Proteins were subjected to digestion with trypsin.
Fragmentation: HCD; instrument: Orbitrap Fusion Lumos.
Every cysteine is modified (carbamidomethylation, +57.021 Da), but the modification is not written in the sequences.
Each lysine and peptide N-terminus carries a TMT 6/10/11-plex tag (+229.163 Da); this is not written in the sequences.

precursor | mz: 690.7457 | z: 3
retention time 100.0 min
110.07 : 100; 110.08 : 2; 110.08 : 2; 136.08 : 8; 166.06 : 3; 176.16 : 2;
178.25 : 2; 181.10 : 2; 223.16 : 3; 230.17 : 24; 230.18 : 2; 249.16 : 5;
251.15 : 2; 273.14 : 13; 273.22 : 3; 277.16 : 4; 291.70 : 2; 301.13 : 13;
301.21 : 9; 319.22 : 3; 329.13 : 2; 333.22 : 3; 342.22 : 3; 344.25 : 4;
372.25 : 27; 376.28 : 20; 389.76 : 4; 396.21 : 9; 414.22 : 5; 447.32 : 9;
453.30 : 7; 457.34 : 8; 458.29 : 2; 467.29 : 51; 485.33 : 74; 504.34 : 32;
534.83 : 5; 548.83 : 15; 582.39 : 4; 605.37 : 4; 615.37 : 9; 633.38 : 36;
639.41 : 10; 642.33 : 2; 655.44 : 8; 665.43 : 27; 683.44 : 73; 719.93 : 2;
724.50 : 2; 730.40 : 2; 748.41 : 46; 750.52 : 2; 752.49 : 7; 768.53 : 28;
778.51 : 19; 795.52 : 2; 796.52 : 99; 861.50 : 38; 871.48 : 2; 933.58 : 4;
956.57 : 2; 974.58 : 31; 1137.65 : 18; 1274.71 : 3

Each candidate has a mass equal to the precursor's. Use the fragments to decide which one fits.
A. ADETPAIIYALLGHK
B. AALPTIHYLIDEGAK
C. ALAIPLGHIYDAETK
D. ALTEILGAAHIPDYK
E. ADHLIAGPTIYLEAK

B, which is AALPTIHYLIDEGAK.

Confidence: firm
Ions assigned:
- 110.07: imm H
- 136.08: imm Y
- 223.16: internal IH-28
- 230.17: intact tag
- 249.16: internal YL-28
- 251.15: internal IH
- 273.14: internal HY-28
- 273.22: a1
- 277.16: internal YL
- 301.13: internal HY
- 301.21: b1
- 344.25: a2
- 372.25: b2
- 376.28: y1
- 414.22: internal IHY
- 447.32: y2
- 457.34: a3
- 458.29: b7-18^2
- 467.29: b7^2
- 485.33: b3
- 504.34: y3
- 548.83: b8^2
- 582.39: b4
- 605.37: b9^2
- 615.37: y4-18
- 633.38: y4
- 655.44: a5
- 665.43: b5-18
- 683.44: b5
- 730.40: y5-18
- 748.41: y5
- 768.53: a6
- 778.51: b6-18
- 796.52: b6
- 861.50: y6
- 933.58: b7
- 956.57: y7-18
- 974.58: y7
- 1137.65: y8
- 1274.71: y9